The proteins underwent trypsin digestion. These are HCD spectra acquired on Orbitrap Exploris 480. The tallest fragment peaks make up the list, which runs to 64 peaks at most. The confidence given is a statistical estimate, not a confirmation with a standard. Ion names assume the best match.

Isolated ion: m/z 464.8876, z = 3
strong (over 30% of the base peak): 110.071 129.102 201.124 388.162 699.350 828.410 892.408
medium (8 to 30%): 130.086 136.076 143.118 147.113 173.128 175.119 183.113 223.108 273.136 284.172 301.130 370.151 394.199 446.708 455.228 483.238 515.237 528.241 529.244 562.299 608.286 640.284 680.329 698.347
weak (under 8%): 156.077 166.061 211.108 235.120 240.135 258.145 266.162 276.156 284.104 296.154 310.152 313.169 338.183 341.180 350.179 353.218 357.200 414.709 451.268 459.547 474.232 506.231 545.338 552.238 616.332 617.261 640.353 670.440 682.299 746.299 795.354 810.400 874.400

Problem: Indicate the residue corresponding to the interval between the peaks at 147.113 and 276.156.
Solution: Observed difference: 129.043. Matching residue: glutamate (E). Residue mass: 129.043.

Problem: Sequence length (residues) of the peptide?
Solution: 11 residues.

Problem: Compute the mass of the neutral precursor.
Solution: 1391.641 Da, obtained as 3 × (m/z − 1.00728).

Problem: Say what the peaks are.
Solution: 110.071 (imm. H), 892.408 (y(7)), 129.102 (y(1)-H2O), 828.410 (y(7)-CH4SO), 201.124 (b(2)), 388.162 (int SYH), 370.151 (int SYH-H2O), 640.284 (y(10)++), 515.237 (y(8)++), 301.130 (int YH), 147.113 (y(1)), 183.113 (b(2)-H2O), 608.286 (y(10)-CH4SO++), 173.128 (a(2)), 136.076 (imm. Y), 130.086 (y(1)-NH3), 483.238 (b(4)-H2O), 273.136 (int YH-CO), 446.708 (y(7)++), 680.329 (y(5)), 506.231 (y(8)-H2O++), 552.238 (y(4)), 276.156 (y(2)), 341.180 (int PDK), 258.145 (y(2)-H2O), 874.400 (y(7)-H2O), 616.332 (y(5)-CH4SO), 746.299 (int PDKM[+15.9949]EE), 414.709 (y(7)-CH4SO++), 617.261 (int PDKM[+15.9949]E), 235.120 (int HP), 795.354 (y(6))

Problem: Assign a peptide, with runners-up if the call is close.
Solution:
* LSYHPDKM[+15.9949]EEK [99%]